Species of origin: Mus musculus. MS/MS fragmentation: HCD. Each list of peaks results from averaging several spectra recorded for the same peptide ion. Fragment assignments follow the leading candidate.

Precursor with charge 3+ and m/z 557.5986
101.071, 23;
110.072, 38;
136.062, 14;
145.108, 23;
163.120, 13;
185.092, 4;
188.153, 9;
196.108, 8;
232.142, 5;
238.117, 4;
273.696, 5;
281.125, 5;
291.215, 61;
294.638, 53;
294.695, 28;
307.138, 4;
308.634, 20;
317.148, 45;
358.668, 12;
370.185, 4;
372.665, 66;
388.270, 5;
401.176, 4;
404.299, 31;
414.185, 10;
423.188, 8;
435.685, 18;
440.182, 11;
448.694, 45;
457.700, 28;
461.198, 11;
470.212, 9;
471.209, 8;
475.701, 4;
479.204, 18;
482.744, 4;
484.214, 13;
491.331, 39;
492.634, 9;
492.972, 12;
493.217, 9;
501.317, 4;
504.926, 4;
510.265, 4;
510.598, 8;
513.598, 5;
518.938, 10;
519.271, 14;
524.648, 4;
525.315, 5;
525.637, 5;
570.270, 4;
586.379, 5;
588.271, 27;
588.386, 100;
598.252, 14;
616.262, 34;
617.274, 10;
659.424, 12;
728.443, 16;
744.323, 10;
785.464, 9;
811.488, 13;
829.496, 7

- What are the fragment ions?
  291.22 = y1 +K(itraq4), 404.30 = y2 +L, 491.33 = y3 +S, 588.39 = y4 +P, 294.70 = y4++, 659.42 = y5 +A, 232.14 = b1 +(itraq4)-S, 479.20 = b3 +C(cam)S, 616.26 = b4 +H, 308.63 = b4++, 744.32 = b5 +Q, 372.67 = b5++, 423.19 = b6++ +T, 728.44 = y6-H3PO4, 829.50 = y7-H3PO4, 461.20 = b3-H2O, 598.25 = b4-H2O, 414.19 = b6-H2O++, 457.70 = b7-H3PO4++, 493.22 = b8-H3PO4++, 588.27 = a4, 185.09 = internal PS, 101.07 = Imm-Q, 110.07 = Imm-H, 145.11 = tag ion, 617.27 = b4 M+1

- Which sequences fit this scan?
  (itraq4)-SC(cam)SHQTS(ph)APSLK(itraq4), 0.85; alternatively (itraq4)-SC(cam)SHQT(ph)SAPSLK(itraq4), 0.10
The peaks do not settle the modification site.

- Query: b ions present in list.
  b1, b3, b4, b5 and b6.

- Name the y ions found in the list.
  y1, y2, y3, y4 and y5.

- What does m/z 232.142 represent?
  The signal at m/z 232.142 corresponds to b1, namely the first residue (S), charge 1+.

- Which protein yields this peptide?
  Ras-related GTP-binding protein C (Rragc, Q99K70), residues 375 to 386.